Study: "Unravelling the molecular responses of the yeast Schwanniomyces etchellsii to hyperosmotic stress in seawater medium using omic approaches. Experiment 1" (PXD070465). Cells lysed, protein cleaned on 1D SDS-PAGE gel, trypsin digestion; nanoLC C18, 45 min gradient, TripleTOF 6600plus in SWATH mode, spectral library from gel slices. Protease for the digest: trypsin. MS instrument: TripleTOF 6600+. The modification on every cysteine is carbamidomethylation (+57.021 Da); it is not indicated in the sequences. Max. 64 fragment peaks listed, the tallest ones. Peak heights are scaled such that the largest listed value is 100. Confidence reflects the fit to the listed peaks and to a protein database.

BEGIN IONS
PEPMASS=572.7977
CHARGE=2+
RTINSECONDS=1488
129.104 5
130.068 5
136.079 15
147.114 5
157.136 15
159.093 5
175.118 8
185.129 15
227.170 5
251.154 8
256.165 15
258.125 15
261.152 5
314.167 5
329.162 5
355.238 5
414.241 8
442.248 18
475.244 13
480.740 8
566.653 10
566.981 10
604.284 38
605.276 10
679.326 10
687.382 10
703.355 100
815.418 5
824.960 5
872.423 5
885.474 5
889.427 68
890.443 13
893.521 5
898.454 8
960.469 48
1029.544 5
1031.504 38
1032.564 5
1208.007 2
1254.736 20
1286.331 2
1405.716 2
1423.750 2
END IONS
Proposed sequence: IAAWVENWR - near certain, 99%
Elemental formula: C54H77N15O13
Calculated mass: 1143.5825 Da
Matched intensity: 67%
Bonds covered: 7 of 8
Observed mass: 1143.581 Da
Residues the ladder does not order: N7-W8
Annotation:
  157.136 a2
  159.093 imm(W)
  175.118 y1
  185.129 b2
  256.165 b3
  258.125 int(AW)
  329.162 int(AAW)
  442.248 b4
  475.244 y3
  480.740 y7++
  604.284 y4
  703.355 y5
  889.427 y6
  960.469 y7
  1031.504 y8